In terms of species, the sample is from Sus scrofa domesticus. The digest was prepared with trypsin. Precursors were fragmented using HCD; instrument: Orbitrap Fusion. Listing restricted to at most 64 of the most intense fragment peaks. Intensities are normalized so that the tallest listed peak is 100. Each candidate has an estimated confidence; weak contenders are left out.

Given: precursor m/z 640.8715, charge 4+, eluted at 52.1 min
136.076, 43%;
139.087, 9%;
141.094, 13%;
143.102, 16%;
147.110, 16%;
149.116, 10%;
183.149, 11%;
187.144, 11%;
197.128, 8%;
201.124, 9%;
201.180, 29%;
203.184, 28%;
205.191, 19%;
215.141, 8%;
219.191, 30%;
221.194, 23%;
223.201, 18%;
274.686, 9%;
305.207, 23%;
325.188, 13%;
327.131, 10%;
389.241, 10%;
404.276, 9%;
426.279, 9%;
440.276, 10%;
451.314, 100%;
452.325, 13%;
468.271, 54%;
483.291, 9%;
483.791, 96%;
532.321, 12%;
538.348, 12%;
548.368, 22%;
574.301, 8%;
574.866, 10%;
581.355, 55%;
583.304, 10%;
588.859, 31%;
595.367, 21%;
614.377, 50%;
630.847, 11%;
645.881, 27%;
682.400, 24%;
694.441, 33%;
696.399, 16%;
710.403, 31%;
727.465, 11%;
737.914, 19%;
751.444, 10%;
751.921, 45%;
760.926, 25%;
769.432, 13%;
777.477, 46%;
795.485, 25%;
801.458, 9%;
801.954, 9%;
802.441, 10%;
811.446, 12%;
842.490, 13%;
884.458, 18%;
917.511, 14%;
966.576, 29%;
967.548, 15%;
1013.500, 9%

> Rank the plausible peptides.
[iTRAQ8plex]-NK[iTRAQ8plex]DPLNETVVDLYK[iTRAQ8plex] (confidence 99%)

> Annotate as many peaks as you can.
y1 at 451.314, y2 at 614.377, y3 at 727.465, y4 at 842.490, b2++ at 426.279, b3 at 966.576, b3++ at 483.791, b4++ at 532.321, b5++ at 588.859, b6++ at 645.881, b7++ at 710.403, b8++ at 760.926, b11++ at 917.511, b8-H2O++ at 751.921, b9-H2O++ at 801.458, b9-NH3++ at 801.954, int TV at 201.124, int PLN at 325.188, Imm-Y at 136.076

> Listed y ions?
y1, y2, y3 and y4.

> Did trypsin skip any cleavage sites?
It contains 1, located after K2.

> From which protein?
Myosin-7 (MYH7, P79293), residues 597 to 610 (shared; other genes: 15).